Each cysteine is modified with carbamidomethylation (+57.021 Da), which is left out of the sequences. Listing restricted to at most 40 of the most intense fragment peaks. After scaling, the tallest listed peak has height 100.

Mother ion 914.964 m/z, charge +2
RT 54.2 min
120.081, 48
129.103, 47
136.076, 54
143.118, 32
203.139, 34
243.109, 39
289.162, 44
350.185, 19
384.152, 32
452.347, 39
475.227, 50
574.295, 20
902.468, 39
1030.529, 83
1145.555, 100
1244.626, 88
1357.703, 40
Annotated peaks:
y2 +NR: 289.162
y4 +GE: 475.227
y5 +V: 574.295
y8 +SQL: 902.468
y10 +GA: 1030.529
y11 +D: 1145.555
y12 +V: 1244.626
y13 +L: 1357.703
b5-NH3: 384.152
int AGN: 243.109
Potential peptides:
1. GTAGNALVDGASQLVGENR 0.90
Calculated mass: 1827.9075 Da
Bond coverage: 8 of 18
Protein: Fibrinogen beta chain (FGB, F6PH38)
Residues: 381-399
Organism: Equus caballus

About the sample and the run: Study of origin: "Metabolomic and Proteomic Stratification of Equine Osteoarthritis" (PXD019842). The sample analysed here came from Equus caballus. Experimental condition: material: synovial fluid; extract: ProteoMiner depleted. Proteolytic enzyme: trypsin. What were the spectra measured on? Q Exactive.